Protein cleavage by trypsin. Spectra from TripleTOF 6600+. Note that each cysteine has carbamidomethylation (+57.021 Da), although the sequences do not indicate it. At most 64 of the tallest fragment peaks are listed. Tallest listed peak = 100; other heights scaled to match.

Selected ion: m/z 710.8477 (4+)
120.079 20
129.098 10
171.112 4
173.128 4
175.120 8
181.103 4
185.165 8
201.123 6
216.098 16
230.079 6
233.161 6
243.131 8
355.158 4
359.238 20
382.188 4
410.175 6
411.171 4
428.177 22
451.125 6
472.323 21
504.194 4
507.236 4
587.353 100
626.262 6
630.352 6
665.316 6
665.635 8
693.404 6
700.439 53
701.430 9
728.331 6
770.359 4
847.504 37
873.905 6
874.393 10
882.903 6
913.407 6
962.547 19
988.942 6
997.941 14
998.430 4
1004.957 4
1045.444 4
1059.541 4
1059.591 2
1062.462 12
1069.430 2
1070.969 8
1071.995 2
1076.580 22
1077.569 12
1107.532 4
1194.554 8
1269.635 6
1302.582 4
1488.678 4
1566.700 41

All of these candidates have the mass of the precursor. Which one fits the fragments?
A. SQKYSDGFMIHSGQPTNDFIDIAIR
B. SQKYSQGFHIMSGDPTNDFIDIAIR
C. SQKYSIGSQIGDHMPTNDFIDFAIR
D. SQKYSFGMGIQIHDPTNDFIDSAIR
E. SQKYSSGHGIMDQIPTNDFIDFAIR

Answer: A
The b and y ion matches total 14 for A, 12 for B, 3 for C, 3 for D and 3 for E.

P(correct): 99%
Fragment annotation:
175.120  y1
359.238  y3
472.323  y4
587.353  y5
700.439  y6
847.504  y7
962.547  y8
1076.580  y9
216.098  b2
355.158  b6++
913.407  b8
1566.700  b14
882.903  b16++
1070.969  b19++
1059.541  y9-NH3
873.905  b16-H2O++
874.393  b16-NH3++
988.942  b18-NH3++
1062.462  b19-NH3++
230.079  int(ND)
428.177  int(PTND)
120.079  immonium F